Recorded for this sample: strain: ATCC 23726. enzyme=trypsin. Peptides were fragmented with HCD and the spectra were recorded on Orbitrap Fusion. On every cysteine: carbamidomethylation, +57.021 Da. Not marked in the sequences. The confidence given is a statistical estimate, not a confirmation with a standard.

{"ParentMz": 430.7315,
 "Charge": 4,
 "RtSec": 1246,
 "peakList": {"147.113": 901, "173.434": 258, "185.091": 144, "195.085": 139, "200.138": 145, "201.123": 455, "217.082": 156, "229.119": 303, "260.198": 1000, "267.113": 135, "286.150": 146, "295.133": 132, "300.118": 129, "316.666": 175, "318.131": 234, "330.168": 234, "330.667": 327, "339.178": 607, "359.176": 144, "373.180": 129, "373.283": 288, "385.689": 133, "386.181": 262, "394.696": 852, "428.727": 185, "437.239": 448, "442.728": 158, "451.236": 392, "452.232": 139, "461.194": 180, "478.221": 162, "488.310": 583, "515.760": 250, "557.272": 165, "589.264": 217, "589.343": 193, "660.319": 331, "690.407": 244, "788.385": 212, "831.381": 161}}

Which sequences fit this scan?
{"AKGHEHQLETTDILK": 0.99}

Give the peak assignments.
y2 at 260.198, y1 at 147.113, b7²⁺ at 394.696, y4 at 488.310, int. DI-CO at 201.123, b8²⁺ at 451.236, b6 at 660.319, b6²⁺ at 330.667, int. DI at 229.119, y3 at 373.283, b7-NH3²⁺ at 386.181, b9²⁺ at 515.760, y6 at 690.407, int. TTD at 318.131, int. TDI at 330.168, b7 at 788.385, int. GHEH at 461.194, b10-H2O²⁺ at 557.272, b8-NH3²⁺ at 442.728, int. TD at 217.082, b2 at 200.138, int. HE at 267.113, b7-H2O²⁺ at 385.689, int. TTD-H2O at 300.118

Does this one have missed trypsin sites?
1: after K2.

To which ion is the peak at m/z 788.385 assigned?
The peak at m/z 788.385 belongs to b7, i.e. the first 7 residues (AKGHEHQ), charge 1+.

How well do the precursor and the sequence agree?
Error +1.0 ppm vs. calculated m/z 430.7311.